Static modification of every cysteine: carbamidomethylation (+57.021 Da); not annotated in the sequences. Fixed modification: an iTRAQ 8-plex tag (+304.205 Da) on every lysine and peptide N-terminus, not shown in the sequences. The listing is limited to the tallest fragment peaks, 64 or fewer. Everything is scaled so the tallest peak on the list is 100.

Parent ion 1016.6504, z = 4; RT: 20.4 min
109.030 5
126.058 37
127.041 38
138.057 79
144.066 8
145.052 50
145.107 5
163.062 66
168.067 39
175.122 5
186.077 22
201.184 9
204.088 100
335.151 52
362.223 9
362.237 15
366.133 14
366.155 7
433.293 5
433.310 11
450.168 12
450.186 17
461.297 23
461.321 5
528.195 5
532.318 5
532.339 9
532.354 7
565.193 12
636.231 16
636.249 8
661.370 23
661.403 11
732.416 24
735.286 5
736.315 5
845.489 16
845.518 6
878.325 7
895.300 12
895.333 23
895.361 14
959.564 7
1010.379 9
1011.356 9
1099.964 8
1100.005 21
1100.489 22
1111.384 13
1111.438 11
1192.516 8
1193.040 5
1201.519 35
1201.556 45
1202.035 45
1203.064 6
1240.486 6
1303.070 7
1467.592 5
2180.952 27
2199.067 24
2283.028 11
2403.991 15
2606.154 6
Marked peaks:
175.122 → y1
335.151 → y2
450.168 → y3
565.193 → y4
636.249 → y5
895.333 → y7
1010.379 → y8
1467.592 → y12
362.237 → b1
461.297 → b2
532.339 → b3
661.370 → b4
732.416 → b5
845.518 → b6
959.564 → b7
878.325 → y7-NH3
433.310 → a2
138.057 → HexNAc fragment
144.066 → HexNAc fragment
168.067 → HexNAc-2H2O
186.077 → HexNAc-H2O
204.088 → HexNAc
366.133 → HexHexNAc
528.195 → Hex2HexNAc
1100.005 → Y0^2+
1201.556 → Y1^2+
1303.070 → Y2^2+
Proposed peptide: GVAEALNETDCVADDCR, glycosylated (about 1865 Da of glycan, composition uncertain)
Posterior probability: 90%
Other contenders: nothing close
Measured neutral mass: 4062.572 Da

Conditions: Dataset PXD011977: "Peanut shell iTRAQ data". The biological material was derived from Arachis hypogaea. Conditions of this sample: run type: fraction series; material: shell; extract: high-pH reversed-phase peptide fraction; itraq channels: mixed treatment conditions. Digestion protease: trypsin. Spectra from TripleTOF 5600.